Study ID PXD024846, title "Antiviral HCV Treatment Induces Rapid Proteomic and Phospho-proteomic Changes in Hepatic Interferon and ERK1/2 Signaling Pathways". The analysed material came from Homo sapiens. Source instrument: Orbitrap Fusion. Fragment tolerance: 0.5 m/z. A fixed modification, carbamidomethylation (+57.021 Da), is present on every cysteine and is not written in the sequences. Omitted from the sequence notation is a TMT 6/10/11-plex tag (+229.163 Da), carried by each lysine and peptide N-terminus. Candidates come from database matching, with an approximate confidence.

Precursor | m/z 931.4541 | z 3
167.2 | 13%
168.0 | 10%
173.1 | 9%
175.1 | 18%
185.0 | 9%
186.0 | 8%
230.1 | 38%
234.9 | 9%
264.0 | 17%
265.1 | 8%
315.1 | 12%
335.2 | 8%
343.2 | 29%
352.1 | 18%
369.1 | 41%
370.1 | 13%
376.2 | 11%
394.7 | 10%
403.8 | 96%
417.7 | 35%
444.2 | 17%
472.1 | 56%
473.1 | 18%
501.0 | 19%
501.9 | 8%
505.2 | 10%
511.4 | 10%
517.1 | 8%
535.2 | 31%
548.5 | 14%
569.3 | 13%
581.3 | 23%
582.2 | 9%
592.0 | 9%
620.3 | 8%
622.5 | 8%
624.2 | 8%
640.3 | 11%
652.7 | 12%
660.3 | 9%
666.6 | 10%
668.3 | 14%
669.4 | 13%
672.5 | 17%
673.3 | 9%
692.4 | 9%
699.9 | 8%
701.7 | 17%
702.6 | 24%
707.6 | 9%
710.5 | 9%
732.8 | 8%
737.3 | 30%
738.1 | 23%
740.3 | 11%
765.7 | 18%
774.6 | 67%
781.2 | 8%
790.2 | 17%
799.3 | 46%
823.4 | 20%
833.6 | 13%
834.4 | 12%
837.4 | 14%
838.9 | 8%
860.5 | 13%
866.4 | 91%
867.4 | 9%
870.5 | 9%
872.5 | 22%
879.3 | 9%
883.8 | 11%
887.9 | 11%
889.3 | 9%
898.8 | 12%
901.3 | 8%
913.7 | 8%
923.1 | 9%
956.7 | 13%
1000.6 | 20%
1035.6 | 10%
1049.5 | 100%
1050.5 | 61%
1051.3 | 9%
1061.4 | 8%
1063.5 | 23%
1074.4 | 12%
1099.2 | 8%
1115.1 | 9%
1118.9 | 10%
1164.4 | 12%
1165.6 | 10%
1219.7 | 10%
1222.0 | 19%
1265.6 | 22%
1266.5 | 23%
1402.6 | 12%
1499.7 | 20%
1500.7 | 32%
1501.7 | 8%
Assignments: {"y1 +R": 175.1, "y3 +PP": 369.1, "y3++": 185.0, "y5 +LV": 581.3, "y7 +LE": 823.4, "y9 +PE": 1049.5, "y10 +D": 1164.4, "y11 +T": 1265.6, "y12 +H": 1402.6, "y13 +P": 1499.7, "y14++ +P": 799.3, "y20+++": 774.6, "b1 +L": 343.2, "b2 +E": 472.1, "b3 +P": 569.3, "b4 +V": 668.3, "b13++": 872.5, "y3-NH3": 352.1, "y11-H2O++": 624.2, "b5-H3PO4": 737.3, "a2": 444.2, "a4": 640.3, "prec-H3PO4+++": 898.8, "y3 iso1": 370.1, "b2 iso1": 473.1, "y5 iso1": 582.2, "y9 iso1": 1050.5, "y10 iso1": 1165.6}
Shortlist:
* LEPVS(+79.97)PPS(+79.97)PPHTDPELELVPPR (99%)
Modifications: phosphorylation on S5 and phosphorylation on S8 | Chemical formula: C117[13C]4H193N28[15N]O42P2 | Error: -1.2 ppm | Observed mass: 2791.340 Da